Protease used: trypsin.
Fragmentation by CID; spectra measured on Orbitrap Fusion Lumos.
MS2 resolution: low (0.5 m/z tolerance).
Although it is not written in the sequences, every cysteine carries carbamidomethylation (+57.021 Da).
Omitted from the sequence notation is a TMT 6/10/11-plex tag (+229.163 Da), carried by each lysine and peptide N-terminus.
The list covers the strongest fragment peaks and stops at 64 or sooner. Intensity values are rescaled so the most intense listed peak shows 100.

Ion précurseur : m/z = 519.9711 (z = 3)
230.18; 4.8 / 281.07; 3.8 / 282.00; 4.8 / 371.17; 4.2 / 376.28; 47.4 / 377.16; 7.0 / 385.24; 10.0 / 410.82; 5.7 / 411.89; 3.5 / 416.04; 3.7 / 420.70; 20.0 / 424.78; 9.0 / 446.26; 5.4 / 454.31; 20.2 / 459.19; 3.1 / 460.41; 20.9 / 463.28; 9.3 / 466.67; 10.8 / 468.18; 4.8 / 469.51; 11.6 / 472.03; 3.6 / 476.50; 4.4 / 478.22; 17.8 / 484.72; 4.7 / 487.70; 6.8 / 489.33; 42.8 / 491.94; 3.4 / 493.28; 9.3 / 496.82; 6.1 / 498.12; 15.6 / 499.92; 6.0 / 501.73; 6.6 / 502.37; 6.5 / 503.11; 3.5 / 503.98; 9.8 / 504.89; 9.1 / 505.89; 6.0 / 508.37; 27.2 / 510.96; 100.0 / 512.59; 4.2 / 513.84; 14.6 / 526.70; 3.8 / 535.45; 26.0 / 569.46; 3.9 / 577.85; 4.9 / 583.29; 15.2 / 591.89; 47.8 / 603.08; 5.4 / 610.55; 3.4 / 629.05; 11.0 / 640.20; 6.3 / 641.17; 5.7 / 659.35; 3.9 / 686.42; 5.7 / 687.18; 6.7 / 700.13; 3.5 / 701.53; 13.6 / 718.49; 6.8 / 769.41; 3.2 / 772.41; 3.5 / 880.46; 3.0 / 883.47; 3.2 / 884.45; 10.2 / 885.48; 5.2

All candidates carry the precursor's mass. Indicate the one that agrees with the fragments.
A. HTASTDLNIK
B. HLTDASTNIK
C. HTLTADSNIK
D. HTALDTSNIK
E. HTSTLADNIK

Candidate E, HTSTLADNIK. Matched ions (b and y): 9 for A, 6 for B, 8 for C, 7 for D and 12 for E.

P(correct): 99%
Peak labels: 376.28 is y1 | 489.33 is y2 | 718.49 is y4 | 502.37 is y7^2 | 468.18 is b2 | 769.41 is b5 | 385.24 is b5^2 | 420.70 is b6^2 | 478.22 is b7^2 | 535.45 is b8^2 | 591.89 is b9^2 | 493.28 is y7-H2O^2 | 469.51 is b7-H2O^2 | 583.29 is b9-NH3^2 or b9-H2O^2 | 377.16 is y1+i